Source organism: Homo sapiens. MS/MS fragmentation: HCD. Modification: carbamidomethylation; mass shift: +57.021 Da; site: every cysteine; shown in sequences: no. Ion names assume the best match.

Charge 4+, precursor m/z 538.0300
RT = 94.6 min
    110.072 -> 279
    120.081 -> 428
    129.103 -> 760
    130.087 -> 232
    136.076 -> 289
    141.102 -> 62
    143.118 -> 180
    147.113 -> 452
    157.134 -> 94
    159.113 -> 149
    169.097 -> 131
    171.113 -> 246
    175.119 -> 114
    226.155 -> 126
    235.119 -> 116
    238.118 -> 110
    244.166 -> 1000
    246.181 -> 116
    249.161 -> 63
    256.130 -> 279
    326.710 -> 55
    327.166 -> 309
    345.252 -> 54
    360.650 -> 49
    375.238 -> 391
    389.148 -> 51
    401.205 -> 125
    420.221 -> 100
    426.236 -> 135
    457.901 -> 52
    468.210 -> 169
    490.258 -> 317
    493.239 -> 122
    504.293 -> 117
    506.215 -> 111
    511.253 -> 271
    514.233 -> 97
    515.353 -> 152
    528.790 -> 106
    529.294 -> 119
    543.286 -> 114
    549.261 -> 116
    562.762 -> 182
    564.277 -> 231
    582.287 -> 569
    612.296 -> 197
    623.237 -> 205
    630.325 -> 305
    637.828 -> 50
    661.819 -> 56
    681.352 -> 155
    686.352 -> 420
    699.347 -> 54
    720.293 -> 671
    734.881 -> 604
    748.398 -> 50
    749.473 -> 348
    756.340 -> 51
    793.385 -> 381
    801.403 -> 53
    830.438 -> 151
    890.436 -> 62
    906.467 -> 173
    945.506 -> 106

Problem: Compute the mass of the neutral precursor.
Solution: 2148.091 Da; that is (m/z − 1.00728) times 4.

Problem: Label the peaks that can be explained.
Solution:
y1 147.113
y2 246.181
y3 345.252
y5 515.353
y6^2+ 326.710
y7 749.473
y7^2+ 375.238
y12^2+ 637.828
y13^2+ 686.352
y13^3+ 457.901
y14^2+ 734.881
y14^3+ 490.258
b2 169.097
b3 256.130
b6 511.253
b7 582.287
b8 681.352
y1-H2O 129.103
y1-NH3 130.087
b3-H2O 238.118
b6-H2O 493.239
b7-H2O 564.277
a2 141.102
internal-AV-CO 143.118
internal-AV 171.113
internal-PH 235.119
internal-PSAA 327.166
internal-PSAAV 426.236
internal-PPGTD 468.210
internal-PHGLV 504.293
Imm-H 110.072

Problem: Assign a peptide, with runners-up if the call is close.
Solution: {"PASPSAAVPPGTDHDPHGLVVK": "firm, 99%"}

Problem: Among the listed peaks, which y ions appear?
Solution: y1, y2, y3, y5, y6, y7, y12, y13 and y14.